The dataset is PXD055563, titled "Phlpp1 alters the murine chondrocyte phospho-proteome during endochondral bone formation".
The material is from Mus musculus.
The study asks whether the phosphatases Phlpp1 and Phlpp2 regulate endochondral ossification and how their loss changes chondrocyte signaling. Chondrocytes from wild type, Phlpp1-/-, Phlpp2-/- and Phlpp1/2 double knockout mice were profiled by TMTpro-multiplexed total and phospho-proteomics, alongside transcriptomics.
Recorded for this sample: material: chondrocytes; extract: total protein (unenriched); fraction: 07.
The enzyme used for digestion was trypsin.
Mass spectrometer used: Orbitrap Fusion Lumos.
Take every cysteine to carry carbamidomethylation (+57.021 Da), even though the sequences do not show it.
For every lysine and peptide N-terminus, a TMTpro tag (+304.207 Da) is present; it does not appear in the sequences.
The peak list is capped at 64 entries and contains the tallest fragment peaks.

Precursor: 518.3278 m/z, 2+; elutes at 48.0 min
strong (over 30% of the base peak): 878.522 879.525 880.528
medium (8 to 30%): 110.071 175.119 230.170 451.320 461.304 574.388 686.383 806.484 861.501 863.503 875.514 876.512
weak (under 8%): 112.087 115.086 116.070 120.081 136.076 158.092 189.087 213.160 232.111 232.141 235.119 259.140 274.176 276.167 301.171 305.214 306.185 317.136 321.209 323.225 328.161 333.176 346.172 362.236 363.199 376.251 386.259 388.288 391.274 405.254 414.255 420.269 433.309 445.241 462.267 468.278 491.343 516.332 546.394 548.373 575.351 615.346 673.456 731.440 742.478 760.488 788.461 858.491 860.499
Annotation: 112.087 (Imm-R-NH3); 158.092 (y1-NH3); 175.119 (y1); 259.140 (y2-NH3); 276.167 (y2); 305.214 (intact tag); 346.172 (y3-NH3); 362.236 (b1); 363.199 (y3); 433.309 (a2); 445.241 (y4-NH3); 461.304 (b2); 462.267 (y4); 546.394 (a3); 574.388 (b3); 575.351 (y5); 673.456 (b4); 742.478 (b5-H2O); 760.488 (b5)
Match: GVIVSTR
Match confidence: secure
Mods: only the fixed ones
Monoisotopic mass: 1034.6409 Da
Error: +0.2 ppm
Bonds covered: 6 of 6
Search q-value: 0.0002
Organism: Mus musculus
Observed mass: 1034.641 Da
Order not fixed by the main ion series: none